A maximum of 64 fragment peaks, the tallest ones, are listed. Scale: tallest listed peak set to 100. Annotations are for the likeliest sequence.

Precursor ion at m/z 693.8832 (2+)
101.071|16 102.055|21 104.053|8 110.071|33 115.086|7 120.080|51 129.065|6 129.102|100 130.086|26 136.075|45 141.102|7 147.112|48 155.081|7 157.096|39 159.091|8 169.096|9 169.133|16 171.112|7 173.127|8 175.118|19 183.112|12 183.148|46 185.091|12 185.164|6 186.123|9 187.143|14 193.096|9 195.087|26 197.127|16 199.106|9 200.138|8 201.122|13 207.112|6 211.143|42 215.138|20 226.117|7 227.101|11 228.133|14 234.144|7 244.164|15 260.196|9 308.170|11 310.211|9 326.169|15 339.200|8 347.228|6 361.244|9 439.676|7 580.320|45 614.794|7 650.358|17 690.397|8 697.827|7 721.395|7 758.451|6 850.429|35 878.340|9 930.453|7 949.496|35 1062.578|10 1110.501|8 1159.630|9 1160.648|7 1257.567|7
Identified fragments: 147.112 [y1], 260.196 [y2], 361.244 [y3], 690.397 [y6], 850.429 [y7], 949.496 [y8], 1062.578 [y9], 1159.630 [y10], 580.320 [y10^2], 157.096 [b2], 228.133 [b3], 130.086 [y1-NH3], 129.102 [a2], 200.138 [a3], 226.117 [int(GAP)], 310.211 [int(PLV)], 339.200 [int(GAPL)], 102.055 [imm E]
Rank 1: VGAPLVC(+57.02)SEITLK
Probability: 0.90
Mods: carbamidomethylation on C7
Molecular formula: C61H107N15O19S
Error: -5.0 ppm
From protein: long-chain-fatty-acid--CoA ligase (ACSL3, A0A671XZQ8)
Protein positions: 518-530
Residues the ladder does not order: V1-G2, S8-I10

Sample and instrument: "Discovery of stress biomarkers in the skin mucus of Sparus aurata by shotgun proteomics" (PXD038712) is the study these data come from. The sample was prepared from Sparus aurata. Experimental condition: material: skin mucus; treatment: hypoxia. Digestion of the proteins employed trypsin. MS/MS acquired on Q Exactive.